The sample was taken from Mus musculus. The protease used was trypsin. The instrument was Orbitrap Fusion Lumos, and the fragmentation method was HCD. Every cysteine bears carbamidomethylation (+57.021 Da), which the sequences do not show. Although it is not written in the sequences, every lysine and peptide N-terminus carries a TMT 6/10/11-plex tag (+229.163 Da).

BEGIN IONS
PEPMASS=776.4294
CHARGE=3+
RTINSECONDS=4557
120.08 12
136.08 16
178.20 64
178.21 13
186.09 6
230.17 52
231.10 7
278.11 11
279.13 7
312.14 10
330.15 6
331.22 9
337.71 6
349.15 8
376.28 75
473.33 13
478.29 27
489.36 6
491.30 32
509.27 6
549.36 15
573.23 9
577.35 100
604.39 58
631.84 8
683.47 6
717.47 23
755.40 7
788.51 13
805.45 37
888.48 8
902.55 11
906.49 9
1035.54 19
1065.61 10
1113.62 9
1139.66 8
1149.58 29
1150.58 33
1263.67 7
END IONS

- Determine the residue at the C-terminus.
  It is lysine (K).

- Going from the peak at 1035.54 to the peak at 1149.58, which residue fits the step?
  Difference 114.04, in line with asparagine (N) (residue mass 114.04).

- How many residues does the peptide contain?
  16 residues.

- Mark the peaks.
  376.28	y1
491.30	y2
604.39	y3
717.47	y4
788.51	y5
902.55	y6
1065.61	y7
331.22	b1
478.29	b2
577.35	b3
805.45	b5
906.49	b6
1035.54	b7
1149.58	b8
888.48	b6-18
549.36	a3
186.09	internal NA
231.10	internal TE
278.11	internal YN
312.14	internal PMT-18
330.15	internal PMT
349.15	internal YNA
573.23	internal PMTEN
120.08	imm(F)
136.08	imm(Y)
230.17	intact tag
1150.58	b8 M+1

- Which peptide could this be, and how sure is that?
  #1 TFVPMTENIYNAIIDK	99%

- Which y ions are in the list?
  y1, y2, y3, y4, y5, y6 and y7.

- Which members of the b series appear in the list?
  b1, b2, b3, b5, b6, b7 and b8.